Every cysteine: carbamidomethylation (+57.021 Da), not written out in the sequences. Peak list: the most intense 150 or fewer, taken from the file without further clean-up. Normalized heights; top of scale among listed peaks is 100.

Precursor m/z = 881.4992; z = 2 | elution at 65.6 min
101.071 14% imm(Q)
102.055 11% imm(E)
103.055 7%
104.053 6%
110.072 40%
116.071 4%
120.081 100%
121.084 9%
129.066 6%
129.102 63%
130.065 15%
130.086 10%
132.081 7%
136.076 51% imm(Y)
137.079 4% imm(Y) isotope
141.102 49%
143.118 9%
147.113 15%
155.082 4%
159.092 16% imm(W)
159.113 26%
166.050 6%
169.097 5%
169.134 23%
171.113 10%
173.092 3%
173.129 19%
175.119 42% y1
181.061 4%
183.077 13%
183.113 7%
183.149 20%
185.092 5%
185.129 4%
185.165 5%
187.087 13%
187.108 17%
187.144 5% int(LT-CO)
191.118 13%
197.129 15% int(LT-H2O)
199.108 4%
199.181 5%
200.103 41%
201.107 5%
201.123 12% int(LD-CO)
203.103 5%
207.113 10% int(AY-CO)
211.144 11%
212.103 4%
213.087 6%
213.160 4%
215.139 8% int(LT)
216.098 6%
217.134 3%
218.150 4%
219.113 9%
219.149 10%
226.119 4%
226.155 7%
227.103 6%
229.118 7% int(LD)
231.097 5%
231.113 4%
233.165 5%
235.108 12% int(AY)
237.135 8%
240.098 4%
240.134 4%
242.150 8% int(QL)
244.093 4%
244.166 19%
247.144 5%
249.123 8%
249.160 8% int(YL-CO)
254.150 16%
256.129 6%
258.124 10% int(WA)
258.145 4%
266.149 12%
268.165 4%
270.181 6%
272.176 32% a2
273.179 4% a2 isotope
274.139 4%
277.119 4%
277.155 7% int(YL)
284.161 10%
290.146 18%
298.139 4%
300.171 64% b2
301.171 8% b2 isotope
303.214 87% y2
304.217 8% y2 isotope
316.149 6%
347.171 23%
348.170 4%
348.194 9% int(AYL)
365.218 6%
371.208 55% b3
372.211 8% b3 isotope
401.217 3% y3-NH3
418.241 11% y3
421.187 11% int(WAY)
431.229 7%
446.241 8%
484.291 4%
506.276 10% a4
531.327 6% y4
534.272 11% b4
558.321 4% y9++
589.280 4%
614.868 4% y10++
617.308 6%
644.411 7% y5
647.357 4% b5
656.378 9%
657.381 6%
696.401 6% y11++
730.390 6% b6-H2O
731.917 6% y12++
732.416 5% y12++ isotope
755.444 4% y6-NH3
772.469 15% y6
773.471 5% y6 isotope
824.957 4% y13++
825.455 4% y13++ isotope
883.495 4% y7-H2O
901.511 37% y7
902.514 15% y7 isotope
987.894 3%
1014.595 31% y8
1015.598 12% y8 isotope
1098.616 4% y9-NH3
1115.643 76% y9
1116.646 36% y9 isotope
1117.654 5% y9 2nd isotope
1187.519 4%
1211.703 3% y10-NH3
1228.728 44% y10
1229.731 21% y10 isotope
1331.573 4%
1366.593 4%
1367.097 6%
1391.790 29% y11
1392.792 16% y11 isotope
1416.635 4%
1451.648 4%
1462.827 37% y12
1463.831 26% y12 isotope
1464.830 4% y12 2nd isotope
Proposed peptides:
1. LWAYLTIEQLLDKR	99%
PTMs: none; Mass error: +0.8 ppm; Share of listed intensity explained: 53%; Bond coverage: 13 of 13; Observed mass: 1760.984 Da

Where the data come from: Peptides were produced with trypsin as the protease. Data acquired on Q Exactive HF-X.